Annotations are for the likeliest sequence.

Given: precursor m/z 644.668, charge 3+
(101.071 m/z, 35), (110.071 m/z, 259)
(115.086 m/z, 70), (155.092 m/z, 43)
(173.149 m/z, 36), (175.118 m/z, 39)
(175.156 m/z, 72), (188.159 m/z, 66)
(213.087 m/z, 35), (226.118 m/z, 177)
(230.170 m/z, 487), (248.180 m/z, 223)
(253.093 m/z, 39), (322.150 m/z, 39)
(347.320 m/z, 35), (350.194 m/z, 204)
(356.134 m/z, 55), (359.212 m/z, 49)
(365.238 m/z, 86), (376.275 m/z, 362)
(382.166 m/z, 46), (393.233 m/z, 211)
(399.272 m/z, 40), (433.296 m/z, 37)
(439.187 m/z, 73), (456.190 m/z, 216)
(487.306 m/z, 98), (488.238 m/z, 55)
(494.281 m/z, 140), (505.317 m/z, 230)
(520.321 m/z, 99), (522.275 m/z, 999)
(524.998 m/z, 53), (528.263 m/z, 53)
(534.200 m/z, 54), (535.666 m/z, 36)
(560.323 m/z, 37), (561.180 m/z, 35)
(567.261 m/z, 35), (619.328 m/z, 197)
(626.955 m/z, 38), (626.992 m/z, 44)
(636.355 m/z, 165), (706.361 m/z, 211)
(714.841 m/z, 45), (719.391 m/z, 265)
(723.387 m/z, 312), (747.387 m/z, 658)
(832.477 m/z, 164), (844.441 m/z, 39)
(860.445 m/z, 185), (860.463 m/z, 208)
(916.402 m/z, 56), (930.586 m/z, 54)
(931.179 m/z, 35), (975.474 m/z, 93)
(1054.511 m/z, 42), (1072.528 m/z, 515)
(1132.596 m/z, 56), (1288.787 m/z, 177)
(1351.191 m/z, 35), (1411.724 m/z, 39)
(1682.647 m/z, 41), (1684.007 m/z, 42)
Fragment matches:
ion	m/z
imm(Q)	101.071
imm(H)	110.071
internal-PD	213.087
internal-PQ	226.118
cleaved tag	230.170
internal-DH	253.093
internal-HW[+31.9898]	356.134
a1	365.238
y1	376.275
b1	393.233
y2-H2O	487.306
y5++	488.238
a2	494.281
y2	505.317
b2	522.275
b3	619.328
y3-NH3	706.361
a4	719.391
y3	723.387
b4	747.387
a5	832.477
y4	860.445
b5	860.463
y5	975.474
y6-H2O	1054.511
y6	1072.528
Match: [+229.1629]-YEPQLPDHW[+31.9898]EK[+229.1629] (prob. 90%)
PTMs: a TMT 6/10/11-plex tag on the N-terminus, dioxidation on W9 and a TMT 6/10/11-plex tag on K11
Monoisotopic mass: 1930.9831 Da
Share of listed intensity explained: 71%
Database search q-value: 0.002
Neutral mass: 1930.982 Da

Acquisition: The sample comes from Mus musculus. The sample: strain: C57BL/6J; genotype: wild type. Proteins were digested with trypsin. Acquired on Orbitrap Fusion Lumos.